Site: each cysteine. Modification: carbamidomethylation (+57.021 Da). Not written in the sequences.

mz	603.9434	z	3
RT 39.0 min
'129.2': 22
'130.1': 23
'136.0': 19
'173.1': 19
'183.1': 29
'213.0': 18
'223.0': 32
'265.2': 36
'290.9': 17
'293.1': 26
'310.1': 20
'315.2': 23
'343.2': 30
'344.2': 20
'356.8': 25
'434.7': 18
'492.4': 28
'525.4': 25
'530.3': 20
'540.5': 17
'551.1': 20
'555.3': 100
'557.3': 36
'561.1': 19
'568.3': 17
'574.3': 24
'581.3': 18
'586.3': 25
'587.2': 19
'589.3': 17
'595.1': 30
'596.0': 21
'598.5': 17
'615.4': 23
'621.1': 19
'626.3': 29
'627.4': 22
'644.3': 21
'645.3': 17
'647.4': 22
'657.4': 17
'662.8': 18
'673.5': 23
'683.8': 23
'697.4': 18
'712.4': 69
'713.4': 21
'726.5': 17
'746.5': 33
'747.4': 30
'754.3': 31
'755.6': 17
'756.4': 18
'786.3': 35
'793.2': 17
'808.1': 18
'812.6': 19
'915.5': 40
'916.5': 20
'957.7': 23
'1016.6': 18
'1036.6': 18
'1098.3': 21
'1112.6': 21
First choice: RWPDAQNDDPSAFYK [near certain]
Mods: none; Chemical formula: C81H112N22O26; Calculated monoisotopic mass: 1808.8118 Da; Error: -1.9 ppm; Backbone bonds with an ion: 9 of 14; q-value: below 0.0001; Neutral mass: 1808.808 Da
Assignments: 310.1 -> y(2) | 615.4 -> y(5) | 712.4 -> y(6) | 356.8 -> y(6) 2+ | 343.2 -> b(2) | 555.3 -> b(4) | 626.3 -> b(5) | 754.3 -> b(6) | 434.7 -> b(7) 2+ | 492.4 -> b(8) 2+ | 598.5 -> b(10) 2+ | 130.1 -> y(1)-NH3 | 293.1 -> y(2)-NH3 | 589.3 -> b(10)-H2O 2+ | 129.2 -> a(1) | 315.2 -> a(2) | 136.0 -> imm Y | 713.4 -> y(6) isotope

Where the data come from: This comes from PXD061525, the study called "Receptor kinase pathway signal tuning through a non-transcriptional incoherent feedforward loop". Sample source (organism): Arabidopsis thaliana. Recorded for this sample: treatment: CLE45 peptide; material: roots; dose: 20 nM; time: 3 h treatment; extract: anti-GFP immunoprecipitate, gel lane 15-250 kDa. Peptides were produced with trypsin as the protease. Mass spectrometer used: Orbitrap Fusion. Fragment m/z values are accurate only to about 0.5.